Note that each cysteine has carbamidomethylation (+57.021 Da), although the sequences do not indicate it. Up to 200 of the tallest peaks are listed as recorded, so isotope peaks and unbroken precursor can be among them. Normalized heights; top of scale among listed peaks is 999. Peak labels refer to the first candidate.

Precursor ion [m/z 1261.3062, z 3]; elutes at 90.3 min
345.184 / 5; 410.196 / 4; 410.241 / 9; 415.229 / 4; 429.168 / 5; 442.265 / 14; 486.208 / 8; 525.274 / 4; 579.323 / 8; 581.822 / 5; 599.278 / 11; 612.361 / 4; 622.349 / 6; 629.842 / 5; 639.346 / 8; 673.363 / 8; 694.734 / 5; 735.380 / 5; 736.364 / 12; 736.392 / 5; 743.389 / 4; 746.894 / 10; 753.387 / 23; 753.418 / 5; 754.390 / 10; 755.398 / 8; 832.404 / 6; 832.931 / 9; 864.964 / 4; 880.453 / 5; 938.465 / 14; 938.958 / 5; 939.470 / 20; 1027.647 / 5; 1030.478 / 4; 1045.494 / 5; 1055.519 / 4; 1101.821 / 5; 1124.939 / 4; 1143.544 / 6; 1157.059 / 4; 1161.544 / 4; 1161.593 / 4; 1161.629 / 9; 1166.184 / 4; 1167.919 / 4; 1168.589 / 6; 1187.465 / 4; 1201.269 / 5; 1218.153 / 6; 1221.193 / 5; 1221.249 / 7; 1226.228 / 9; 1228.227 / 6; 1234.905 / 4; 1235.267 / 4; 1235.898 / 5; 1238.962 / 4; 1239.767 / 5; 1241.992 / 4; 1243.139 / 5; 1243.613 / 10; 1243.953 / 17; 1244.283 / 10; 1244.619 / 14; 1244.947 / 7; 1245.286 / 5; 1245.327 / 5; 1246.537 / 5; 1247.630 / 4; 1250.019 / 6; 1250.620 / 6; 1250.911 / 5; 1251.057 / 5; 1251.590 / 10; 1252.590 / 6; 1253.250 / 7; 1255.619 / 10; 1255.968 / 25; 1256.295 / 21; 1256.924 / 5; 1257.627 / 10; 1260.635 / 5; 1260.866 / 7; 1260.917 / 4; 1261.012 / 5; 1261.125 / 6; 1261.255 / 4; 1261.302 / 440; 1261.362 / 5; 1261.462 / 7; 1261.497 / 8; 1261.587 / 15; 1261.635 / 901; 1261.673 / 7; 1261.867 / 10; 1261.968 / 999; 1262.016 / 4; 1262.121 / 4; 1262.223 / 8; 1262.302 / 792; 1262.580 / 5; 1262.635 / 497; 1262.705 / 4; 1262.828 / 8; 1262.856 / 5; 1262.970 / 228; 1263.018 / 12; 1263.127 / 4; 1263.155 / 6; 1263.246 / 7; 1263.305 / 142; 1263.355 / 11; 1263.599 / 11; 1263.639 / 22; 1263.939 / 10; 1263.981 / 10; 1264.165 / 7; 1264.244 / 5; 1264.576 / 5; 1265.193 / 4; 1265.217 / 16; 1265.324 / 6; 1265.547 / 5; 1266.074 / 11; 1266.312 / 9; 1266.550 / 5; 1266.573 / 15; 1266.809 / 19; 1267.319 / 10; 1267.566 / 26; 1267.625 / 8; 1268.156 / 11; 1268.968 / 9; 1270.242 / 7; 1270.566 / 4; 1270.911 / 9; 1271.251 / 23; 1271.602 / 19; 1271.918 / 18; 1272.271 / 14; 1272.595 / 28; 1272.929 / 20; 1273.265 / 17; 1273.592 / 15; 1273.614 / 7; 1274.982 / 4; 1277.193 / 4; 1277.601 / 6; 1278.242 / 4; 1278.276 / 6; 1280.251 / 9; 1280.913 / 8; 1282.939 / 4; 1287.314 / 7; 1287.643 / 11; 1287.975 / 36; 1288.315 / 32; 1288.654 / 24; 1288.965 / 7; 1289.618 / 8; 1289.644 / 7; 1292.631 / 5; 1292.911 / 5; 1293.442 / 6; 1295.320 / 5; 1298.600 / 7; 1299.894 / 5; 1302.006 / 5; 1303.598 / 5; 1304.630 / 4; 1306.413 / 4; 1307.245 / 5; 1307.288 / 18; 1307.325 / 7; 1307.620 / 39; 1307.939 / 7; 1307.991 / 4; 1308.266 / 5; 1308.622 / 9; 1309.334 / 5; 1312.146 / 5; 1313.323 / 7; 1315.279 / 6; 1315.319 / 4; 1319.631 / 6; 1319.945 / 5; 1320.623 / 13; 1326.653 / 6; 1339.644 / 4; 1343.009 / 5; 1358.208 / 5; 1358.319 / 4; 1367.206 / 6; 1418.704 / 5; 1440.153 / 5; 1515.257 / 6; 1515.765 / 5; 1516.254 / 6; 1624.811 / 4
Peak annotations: 442.27 is y4 | 579.32 is y5 +H | 673.36 is y12++ | 746.89 is y13++ +F | 938.47 is y17++ | 1515.26 is y27++ | 410.24 is b4 | 639.35 is b6 +QT | 753.39 is b7 +N | 735.38 is b7-H2O | 736.36 is b7-NH3 | 1255.62 is p-NH3+++ | 1261.30 is p+++ | 754.39 is b7 13C | 755.40 is b7 13C2 | 938.96 is y17++ 13C | 1515.77 is y27++ 13C | 1516.25 is y27++ 13C2
Assignment: APLQQTNPPSIPICELFPDGNFPEGQILEHPTPK - weak, 60%
Measured neutral mass: 3780.897 Da

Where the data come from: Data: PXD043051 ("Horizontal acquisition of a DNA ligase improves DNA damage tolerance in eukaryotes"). The sample is from Adineta vaga. Sample conditions: material: whole animal soluble protein extract. Peptides were produced with trypsin as the protease. Spectra were acquired on timsTOF Pro.